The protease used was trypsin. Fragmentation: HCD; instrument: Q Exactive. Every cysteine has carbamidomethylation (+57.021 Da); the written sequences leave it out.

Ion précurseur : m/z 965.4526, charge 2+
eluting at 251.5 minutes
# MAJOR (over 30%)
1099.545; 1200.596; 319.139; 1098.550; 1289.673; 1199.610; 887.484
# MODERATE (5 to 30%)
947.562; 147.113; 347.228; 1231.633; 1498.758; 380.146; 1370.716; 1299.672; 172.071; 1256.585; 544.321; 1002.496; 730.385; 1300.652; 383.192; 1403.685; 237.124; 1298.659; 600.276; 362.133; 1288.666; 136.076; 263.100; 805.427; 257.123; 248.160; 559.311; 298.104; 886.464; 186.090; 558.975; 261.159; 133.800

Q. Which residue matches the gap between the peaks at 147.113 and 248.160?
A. Here the gap is 101.047, a match for threonine (T) with its residue mass of 101.048.

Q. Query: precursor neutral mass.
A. Multiplying (m/z − 1.00728) by 2 gives a neutral mass of 1928.891 Da.

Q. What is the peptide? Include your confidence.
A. YTDFDGPTDITDEIVTK
Reliability: 99%

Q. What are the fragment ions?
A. 147.113 -> y1+, 248.160 -> y2+, 347.228 -> y3+, 805.427 -> y7+, 1231.633 -> y11+, 1288.666 -> y12+, 1403.685 -> y13+, 380.146 -> b3+, 362.133 -> b3-H2O+, 237.124 -> a2+, 136.076 -> immonium Y

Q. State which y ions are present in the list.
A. y1, y2, y3, y7, y11, y12 and y13.

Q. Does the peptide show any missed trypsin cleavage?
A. No.

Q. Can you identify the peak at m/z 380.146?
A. The m/z 380.146 peak is b3+, meaning the first 3 residues (YTD), charge 1+.